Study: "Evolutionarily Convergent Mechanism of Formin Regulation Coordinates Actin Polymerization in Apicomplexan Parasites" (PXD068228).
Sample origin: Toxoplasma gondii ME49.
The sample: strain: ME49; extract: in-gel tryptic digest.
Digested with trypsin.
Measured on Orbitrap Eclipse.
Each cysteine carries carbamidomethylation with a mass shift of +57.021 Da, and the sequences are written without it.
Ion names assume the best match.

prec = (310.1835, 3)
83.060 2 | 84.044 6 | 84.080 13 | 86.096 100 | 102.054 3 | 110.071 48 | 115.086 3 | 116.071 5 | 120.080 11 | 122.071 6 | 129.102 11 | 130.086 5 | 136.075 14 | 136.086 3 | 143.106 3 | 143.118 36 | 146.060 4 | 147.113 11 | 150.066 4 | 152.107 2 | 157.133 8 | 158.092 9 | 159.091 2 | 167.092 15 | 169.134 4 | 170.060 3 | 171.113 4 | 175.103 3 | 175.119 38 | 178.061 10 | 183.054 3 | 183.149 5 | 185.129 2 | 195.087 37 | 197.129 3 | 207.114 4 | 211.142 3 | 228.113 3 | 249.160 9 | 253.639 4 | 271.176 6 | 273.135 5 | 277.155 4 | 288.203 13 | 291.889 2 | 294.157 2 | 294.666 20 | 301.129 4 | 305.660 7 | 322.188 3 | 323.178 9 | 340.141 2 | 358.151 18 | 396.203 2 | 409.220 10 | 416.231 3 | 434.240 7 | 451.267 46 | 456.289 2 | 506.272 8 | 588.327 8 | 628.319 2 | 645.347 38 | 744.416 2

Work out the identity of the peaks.
175.119 y1 +R; 288.203 y2 +L; 451.267 y3 +Y; 588.327 y4 +H; 294.666 y4++; 645.347 y5 +G; 323.178 y5++; 744.416 y6 +V; 185.129 b2 +LA; 158.092 y1-NH3; 271.176 y2-NH3; 434.240 y3-NH3; 628.319 y5-NH3; 157.133 a2; 143.118 int(AV-CO); 167.092 int(GH-CO); 171.113 int(AV); 195.087 int(GH); 249.160 int(YL-CO); 273.135 int(HY-CO); 277.155 int(YL); 294.157 int(VGH); 301.129 int(HY); 358.151 int(GHY); 86.096 immonium L/I; 110.071 immonium H; 136.075 immonium Y

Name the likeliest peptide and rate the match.
LAVGHYLR (almost certain, 99%)

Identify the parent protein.
Sel1 repeat-containing protein (TGME49_254490, S8F782), residues 1161 to 1168.

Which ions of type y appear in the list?
y1, y2, y3, y4, y5 and y6.

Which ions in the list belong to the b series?
b2.

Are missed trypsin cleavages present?
None.